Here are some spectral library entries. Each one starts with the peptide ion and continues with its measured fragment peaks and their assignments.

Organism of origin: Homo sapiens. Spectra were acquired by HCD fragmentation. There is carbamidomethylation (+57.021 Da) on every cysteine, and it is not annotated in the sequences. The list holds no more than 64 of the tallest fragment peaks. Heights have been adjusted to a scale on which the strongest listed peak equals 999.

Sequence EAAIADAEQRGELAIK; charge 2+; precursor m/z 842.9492
272.124,"999" [b3+]
147.113,"976" [y1+]
129.103,"846" [y1-H2O+]
260.197,"845" [y2+]
565.252,"763"
1300.693,"660" [y12+]
479.272,"551"
130.087,"520" [y1-NH3+]
434.211,"510"
201.123,"469"
136.076,"462"
452.224,"456"
642.336,"449" [y12-NH3++]
433.208,"444"
201.087,"419" [b2+]
451.220,"394"
1425.710,"394" [b14+]
478.272,"362"
243.055,"359"
564.248,"336"
583.262,"308"
402.191,"306"
507.266,"302"
391.238,"291"
1229.650,"278" [y11+]
364.187,"272"
401.185,"256"
1114.620,"253" [y10+]
226.118,"252"
254.114,"251" [b3-H2O+]
824.442,"223"
547.242,"223"
173.129,"220"
1241.588,"217" [b12+]
175.072,"209"
489.251,"208"
566.248,"207"
120.081,"203"
357.214,"202" [a4+]
331.234,"196" [y3+]
1426.695,"189"
244.166,"189"
1041.502,"187"
506.266,"182"
175.119,"180"
970.463,"179"
582.262,"178"
339.203,"170"
696.341,"170"
157.134,"165"
367.198,"162" [b4-H2O+]
794.239,"160"
385.209,"159" [b4+]
537.257,"159"
678.332,"154"
444.316,"150" [y4+]
356.138,"150"
641.339,"146"
555.268,"138"
914.538,"137" [y8+]
173.093,"134" [a2+]
1538.767,"132" [b15+]
216.098,"130"
1154.580,"127"
Posterior probability: 99%

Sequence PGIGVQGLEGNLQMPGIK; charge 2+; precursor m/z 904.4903
414.272,"999" [y4+]
187.144,"616"
155.082,"446" [b2+]
325.188,"334" [b4+]
298.176,"333"
1378.699,"332" [b14-NH3+ M+1]
1377.697,"330" [b14-NH3+]
1256.670,"320" [y12+]
129.103,"302" [y1-H2O+]
147.113,"285" [y1+]
268.166,"276" [b3+]
215.139,"264" [int(LE-CO)]
396.262,"261" [y4-H2O+]
301.115,"221" [int(EGN)]
545.317,"209" [y5+]
1086.567,"206" [y10+]
197.129,"202"
957.523,"200" [y9+]
424.257,"198" [b5+]
1376.699,"190" [b14-H2O+]
1570.835,"187"
240.171,"173" [a3+]
280.166,"169"
552.316,"166" [b6+]
136.076,"157"
1367.706,"154" [y13-NH3+]
1384.720,"149" [y13+]
1290.630,"146"
1569.839,"139"
130.086,"134" [y1-NH3+]
538.261,"127"
175.119,"125"
819.424,"119"
243.134,"116" [int(LE)]
851.465,"109" [b9+]
169.134,"103"
932.511,"102"
722.428,"100" [b8+]
1054.558,"99"
228.135,"97" [int(VQ)]
185.093,"93"
436.218,"92"
1263.661,"91" [b13+]
577.304,"90"
1385.741,"90"
300.185,"90"
297.193,"89" [a4+]
260.197,"88" [y2+]
143.118,"88" [int(GI-CO)]
1022.528,"87" [b11+]
1540.807,"85" [y15+]
171.113,"82" [int(GI)]
335.178,"81"
689.852,"81"
201.124,"81"
1135.613,"79" [b12+]
520.251,"78"
258.146,"77"
1040.545,"75"
1394.718,"74" [b14+]
437.216,"74"
464.217,"73"
212.103,"73"
1083.551,"73"
Posterior probability: 99%

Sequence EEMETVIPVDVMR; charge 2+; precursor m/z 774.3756
716.376,"999" [y6+]
829.459,"429" [y7+]
259.093,"353" [b2+]
405.228,"285" [y3+]
104.053,"243" [immonium M]
1029.576,"230" [y9+]
231.098,"219" [a2+]
928.529,"210" [y8+]
261.091,"187" [int(EM)]
175.119,"185" [y1+]
312.155,"167" [int(PVD)]
344.126,"163"
372.122,"156" [b3-H2O+]
213.087,"155"
241.082,"145" [b2-H2O+]
584.201,"106"
1158.614,"105" [y10+]
350.127,"98"
120.081,"97"
136.076,"90"
129.102,"87"
411.224,"82" [int(PVDV)]
362.138,"78" [a3+]
699.345,"69" [y6-NH3+]
167.081,"63"
602.207,"62" [b5-H2O+]
195.077,"62"
390.130,"59" [b3+]
296.126,"40"
102.055,"40" [a1+]
173.128,"37" [int(TV-CO)]
197.128,"35" [int(PV)]
716.246,"33"
757.360,"32"
473.171,"31"
700.361,"31"
233.095,"30" [int(EM-CO)]
229.118,"29"
514.117,"28"
372.168,"27"
190.053,"26"
413.163,"26"
930.518,"26"
183.149,"26"
441.199,"25"
501.162,"25" [b4-H2O+]
603.220,"25"
683.287,"25"
201.123,"24" [int(TV)]
675.402,"24"
383.230,"23"
1224.765,"23"
115.086,"23"
443.202,"23"
306.162,"22" [y2+]
185.093,"22"
243.080,"21" [int(EM-H2O)]
158.092,"21" [y1-NH3+]
879.936,"21"
395.156,"20"
520.255,"20" [y4+]
101.071,"20"
155.082,"19"
150.056,"19"
Posterior probability: 99%